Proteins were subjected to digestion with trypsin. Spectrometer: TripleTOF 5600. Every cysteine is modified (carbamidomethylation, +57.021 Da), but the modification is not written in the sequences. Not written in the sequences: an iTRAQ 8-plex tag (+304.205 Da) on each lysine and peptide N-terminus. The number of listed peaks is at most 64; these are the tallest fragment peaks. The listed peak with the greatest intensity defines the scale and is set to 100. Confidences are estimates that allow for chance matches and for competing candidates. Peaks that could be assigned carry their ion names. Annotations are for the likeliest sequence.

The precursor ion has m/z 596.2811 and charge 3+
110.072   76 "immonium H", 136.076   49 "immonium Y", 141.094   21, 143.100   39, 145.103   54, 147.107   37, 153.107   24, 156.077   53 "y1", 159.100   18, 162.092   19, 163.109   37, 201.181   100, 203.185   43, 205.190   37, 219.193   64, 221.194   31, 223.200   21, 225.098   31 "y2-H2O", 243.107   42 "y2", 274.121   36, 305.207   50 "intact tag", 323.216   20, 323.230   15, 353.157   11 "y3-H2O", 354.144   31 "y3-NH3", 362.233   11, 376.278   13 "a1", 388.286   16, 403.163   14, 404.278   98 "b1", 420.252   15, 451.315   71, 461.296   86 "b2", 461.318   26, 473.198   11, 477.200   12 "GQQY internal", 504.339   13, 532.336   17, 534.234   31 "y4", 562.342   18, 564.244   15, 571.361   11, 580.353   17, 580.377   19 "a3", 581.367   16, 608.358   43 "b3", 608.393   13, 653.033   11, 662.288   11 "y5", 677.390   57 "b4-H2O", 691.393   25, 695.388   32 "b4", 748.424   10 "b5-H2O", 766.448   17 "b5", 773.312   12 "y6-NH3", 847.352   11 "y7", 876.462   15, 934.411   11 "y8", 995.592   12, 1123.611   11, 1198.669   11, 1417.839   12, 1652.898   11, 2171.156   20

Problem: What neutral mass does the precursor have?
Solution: Using (m/z − 1.00728) × 3, the mass is 1785.821 Da.

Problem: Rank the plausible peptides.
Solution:
  VGFSASSGQQYQSH [very strong]

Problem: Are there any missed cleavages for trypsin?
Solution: Zero missed sites.